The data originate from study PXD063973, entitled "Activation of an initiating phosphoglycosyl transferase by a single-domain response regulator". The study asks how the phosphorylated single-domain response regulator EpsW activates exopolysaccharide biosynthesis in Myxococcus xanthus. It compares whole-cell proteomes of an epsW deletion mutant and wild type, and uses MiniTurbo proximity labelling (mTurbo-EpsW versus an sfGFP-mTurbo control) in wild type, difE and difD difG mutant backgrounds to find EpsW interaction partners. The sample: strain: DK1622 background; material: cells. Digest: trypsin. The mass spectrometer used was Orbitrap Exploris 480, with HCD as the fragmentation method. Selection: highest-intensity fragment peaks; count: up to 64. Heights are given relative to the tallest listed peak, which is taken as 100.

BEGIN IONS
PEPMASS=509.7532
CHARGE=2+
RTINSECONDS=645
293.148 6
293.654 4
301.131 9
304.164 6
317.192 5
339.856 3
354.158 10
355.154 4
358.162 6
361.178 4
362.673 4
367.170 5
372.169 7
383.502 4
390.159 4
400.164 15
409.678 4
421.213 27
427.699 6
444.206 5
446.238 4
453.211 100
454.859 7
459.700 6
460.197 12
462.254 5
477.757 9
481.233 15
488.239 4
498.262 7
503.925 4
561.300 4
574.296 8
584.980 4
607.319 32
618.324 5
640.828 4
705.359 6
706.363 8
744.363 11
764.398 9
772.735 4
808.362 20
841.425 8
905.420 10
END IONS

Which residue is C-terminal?
Arginine (R)

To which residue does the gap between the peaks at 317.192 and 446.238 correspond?
They sit 129.046 apart, and that matches glutamate (E) (residue mass 129.043).

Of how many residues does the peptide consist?
Residue count: 9.

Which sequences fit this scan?
IPSM[Oxidation]QEAAR - very high, 99%

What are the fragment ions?
453.211 → y_8++
421.213 → y_8-CH4SO++
808.362 → y_7
744.363 → y_7-CH4SO
905.420 → y_8
477.757 → p-CH4SO++
574.296 → y_5
317.192 → y_3
444.206 → y_8-H2O++
446.238 → y_4

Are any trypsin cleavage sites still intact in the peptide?
No missed cleavages.